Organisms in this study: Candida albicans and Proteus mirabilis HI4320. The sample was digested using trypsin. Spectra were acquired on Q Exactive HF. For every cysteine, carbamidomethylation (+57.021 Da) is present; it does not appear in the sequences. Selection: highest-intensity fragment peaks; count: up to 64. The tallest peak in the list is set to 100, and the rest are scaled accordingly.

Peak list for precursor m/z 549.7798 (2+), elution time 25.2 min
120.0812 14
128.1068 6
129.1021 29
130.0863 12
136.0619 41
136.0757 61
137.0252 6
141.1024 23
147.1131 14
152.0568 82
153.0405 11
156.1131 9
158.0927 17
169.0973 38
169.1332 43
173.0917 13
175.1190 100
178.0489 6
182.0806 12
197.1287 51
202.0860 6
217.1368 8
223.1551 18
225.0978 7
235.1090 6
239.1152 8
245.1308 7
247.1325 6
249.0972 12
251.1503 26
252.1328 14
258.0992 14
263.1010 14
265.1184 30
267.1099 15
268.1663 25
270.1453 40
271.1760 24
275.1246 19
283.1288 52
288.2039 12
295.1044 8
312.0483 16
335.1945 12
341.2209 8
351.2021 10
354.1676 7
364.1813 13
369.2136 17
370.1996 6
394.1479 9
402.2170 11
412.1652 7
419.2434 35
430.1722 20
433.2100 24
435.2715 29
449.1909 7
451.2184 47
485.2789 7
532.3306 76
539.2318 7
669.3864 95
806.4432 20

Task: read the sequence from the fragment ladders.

Precursor: m/z 549.7798; charge: 2+; neutral mass: 1097.545 Da.

y ions read from the C-terminal end; the starting point is water plus a proton (19.018):
y1 175.1190: +156.1012 = R
y2 288.2039: +113.0849 = L/I
y3 419.2434: +131.0395 = M
y4 532.3306: +113.0872 = L/I
y5 669.3864: +137.0558 = H
y6 806.4432: +137.0568 = H
Last y ion to MH+: 292.11 = a gap, perhaps E + Y

Putting the steps together: [gap 292.11]HHLMLR. This is not a full sequence. Leu and Ile weigh the same, so both are written L.

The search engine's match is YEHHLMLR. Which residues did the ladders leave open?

YE weighs 292.106, for the gap of 292.11.
Peptide mass: 1097.544 Da (calculated).

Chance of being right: 99%
Ion assignments: y1 175.1190 | y2 288.2039 | y3 419.2434 | y4 532.3306 | y5 669.3864 | y5²⁺ 335.1945 | y6 806.4432 | b3 430.1722 | y1-NH3 158.0927 | y2-NH3 271.1760 | y3-NH3 402.2170 | b3-H2O 412.1652 | a2 265.1184 | immonium Y 136.0757